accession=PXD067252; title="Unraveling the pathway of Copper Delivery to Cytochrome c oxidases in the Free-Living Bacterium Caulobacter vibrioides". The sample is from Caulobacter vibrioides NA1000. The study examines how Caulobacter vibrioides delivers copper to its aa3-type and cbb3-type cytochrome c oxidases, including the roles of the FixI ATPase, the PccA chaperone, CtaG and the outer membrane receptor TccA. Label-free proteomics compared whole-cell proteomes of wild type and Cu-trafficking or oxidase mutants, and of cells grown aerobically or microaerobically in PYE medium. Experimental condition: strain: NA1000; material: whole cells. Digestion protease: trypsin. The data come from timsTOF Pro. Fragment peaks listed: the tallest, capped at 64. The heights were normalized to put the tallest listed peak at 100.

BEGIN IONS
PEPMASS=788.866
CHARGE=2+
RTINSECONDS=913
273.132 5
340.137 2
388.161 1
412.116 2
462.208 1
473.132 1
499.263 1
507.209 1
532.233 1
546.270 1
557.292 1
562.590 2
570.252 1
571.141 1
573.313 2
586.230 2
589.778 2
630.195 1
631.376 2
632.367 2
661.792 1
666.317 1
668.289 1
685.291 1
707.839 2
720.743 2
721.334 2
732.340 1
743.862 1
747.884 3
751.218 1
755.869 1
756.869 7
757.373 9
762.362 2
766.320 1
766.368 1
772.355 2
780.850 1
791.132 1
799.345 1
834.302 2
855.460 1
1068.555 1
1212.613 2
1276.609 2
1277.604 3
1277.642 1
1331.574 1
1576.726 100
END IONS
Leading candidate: HYSGNM(ox)QGLQQAAR
Estimated probability: 0.90
PTMs: oxidation on M6
Bond coverage: 4 of 13
Precursor neutral mass: 1575.717 Da
Order not shown by the fragments: H1-Y2, G4-L9, Q10-A12, A13-R14
Fragment assignments:
| m/z | ion |
|---|---|
| 573.313 | y5 |
| 1276.609 | y12 |
| 388.161 | b3 |
| 1331.574 | b12 |
| 1068.555 | y10-CH4SO |
| 1212.613 | y12-CH4SO |
| 273.132 | a2 |
| 756.869 | parent-CH4SO^2 |
| 1576.726 | parent |
| 757.373 | parent-CH4SO^2 isotope |
| 1277.604 | y12 isotope |